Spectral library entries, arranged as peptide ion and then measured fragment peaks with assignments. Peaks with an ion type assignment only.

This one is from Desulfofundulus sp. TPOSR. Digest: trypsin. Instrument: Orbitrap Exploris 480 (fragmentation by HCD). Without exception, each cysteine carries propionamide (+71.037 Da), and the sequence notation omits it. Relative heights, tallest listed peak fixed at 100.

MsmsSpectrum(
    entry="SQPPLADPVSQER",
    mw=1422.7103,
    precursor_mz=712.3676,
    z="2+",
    ms2={
    102.056: (2, "imm(E)"),
    216.099: (11, "b2"),
    308.199: (2, "int PPL"),
    379.237: (2, "int PPLA"),
    397.210: (1, "int PLAD"),
    494.261: (8, "int PPLAD"),
    519.254: (1, "y4"),
    556.292: (9, "y10^2"),
    604.820: (100, "y11^2"),
    703.367: (2, "prec-H2O^2"),
    715.375: (17, "y6"),
    830.401: (4, "y7"),
    901.445: (6, "y8"),
    1014.517: (2, "y9"),
    1015.521: (2, "y9 isotope"),
    1111.581: (10, "y10"),
    1208.628: (13, "y11")
}
)
P(correct): 99%

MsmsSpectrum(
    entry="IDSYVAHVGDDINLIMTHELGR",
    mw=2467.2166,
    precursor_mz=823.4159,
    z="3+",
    ms2={
    104.053: (8, "imm(M)"),
    110.072: (10, "imm(H)"),
    228.136: (8, "int IN"),
    229.119: (15, "b2"),
    306.169: (9, "y5^2"),
    316.152: (10, "b3"),
    422.212: (10, "y7^2"),
    461.206: (8, "b4-H2O"),
    474.266: (13, "y4"),
    478.753: (14, "y8^2"),
    592.323: (11, "y10^2"),
    611.324: (17, "y5"),
    700.325: (13, "b13^2"),
    712.371: (42, "y6"),
    747.379: (14, "y20^3"),
    786.387: (8, "b7"),
    792.409: (16, "y14^2"),
    817.736: (14, "prec-NH3^3"),
    843.418: (100, "y7"),
    885.450: (9, "b8"),
    910.468: (24, "y16^2"),
    945.980: (22, "y17^2"),
    956.503: (29, "y8"),
    1069.580: (10, "y9"),
    1120.579: (8, "y20^2"),
    1172.530: (21, "b11"),
    1183.626: (15, "y10"),
    1399.661: (16, "b13"),
    1512.730: (10, "b14")
}
)
P(correct): 99%

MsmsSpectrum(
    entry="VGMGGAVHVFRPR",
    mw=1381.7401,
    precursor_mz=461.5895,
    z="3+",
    ms2={
    104.053: (21, "imm(M)"),
    120.081: (53, "imm(F)"),
    129.103: (17, "a2"),
    157.097: (8, "b2"),
    186.088: (33, "int GGA"),
    285.158: (6, "int GGAV"),
    288.136: (24, "b3"),
    345.156: (17, "b4"),
    406.241: (8, "y6^2"),
    519.804: (10, "y9^2"),
    539.800: (5, "y10-NH3^2"),
    548.315: (69, "y10^2"),
    613.836: (32, "y11^2"),
    633.830: (6, "y12-NH3^2"),
    642.345: (100, "y12^2"),
    808.404: (26, "b9")
}
)
P(correct): 99%